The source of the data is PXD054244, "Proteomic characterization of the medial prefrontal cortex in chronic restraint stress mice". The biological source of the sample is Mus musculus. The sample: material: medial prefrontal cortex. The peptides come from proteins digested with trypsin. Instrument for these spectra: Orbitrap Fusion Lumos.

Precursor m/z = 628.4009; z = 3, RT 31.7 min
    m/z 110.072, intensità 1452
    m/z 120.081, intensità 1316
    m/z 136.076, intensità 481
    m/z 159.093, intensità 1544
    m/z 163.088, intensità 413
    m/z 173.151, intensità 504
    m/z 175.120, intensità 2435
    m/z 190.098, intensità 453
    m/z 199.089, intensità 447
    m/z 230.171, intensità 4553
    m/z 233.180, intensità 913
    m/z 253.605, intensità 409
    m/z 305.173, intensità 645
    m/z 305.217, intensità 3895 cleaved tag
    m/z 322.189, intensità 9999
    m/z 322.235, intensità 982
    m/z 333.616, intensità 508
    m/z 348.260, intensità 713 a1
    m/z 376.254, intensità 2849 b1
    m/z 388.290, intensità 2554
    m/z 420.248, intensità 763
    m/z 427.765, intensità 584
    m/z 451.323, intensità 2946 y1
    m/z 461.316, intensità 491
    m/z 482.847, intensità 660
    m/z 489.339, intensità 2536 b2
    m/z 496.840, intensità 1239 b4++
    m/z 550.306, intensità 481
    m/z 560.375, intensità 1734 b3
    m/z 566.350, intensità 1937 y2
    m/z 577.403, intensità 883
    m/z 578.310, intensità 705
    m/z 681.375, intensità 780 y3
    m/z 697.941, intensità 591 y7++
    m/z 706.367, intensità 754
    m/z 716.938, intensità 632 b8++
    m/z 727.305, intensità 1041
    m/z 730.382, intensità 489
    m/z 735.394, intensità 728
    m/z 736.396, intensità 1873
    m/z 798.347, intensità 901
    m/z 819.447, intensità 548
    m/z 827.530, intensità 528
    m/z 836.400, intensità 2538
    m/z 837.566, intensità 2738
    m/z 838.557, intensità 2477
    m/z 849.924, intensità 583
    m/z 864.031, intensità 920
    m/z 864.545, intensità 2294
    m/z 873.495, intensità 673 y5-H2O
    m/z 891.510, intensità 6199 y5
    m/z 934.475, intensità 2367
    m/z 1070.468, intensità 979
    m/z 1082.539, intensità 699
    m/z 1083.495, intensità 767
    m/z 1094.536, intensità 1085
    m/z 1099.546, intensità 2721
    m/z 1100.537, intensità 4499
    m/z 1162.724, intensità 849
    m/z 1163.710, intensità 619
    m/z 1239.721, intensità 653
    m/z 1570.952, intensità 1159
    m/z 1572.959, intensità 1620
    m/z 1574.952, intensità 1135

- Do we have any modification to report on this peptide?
  Yes, the peptide is modified: a TMTpro tag on the N-terminus, a TMTpro tag on K4 and a TMTpro tag on K9.

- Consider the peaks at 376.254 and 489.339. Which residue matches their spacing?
  A difference of 113.085 is observed; it matches leucine or isoleucine (L/I), residue mass 113.084.

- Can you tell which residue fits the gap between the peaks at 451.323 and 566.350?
  Observed 115.027, residue mass 115.027, matched to aspartate (D).

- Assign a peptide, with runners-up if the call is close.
  [TMTpro]-ALAK[TMTpro]PLDDK[TMTpro]
Confidence: confident
Other contenders: -

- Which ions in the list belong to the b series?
  b1, b2, b3, b4 and b8.

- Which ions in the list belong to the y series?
  y1, y2, y3, y5 and y7.

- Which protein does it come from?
  MMS19 nucleotide excision repair protein homolog (Mms19, Q9D071), residues 1000 to 1008.

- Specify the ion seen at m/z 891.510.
  m/z 891.510 is identified as y5, representing the last 5 residues (PLDDK), charge 1+.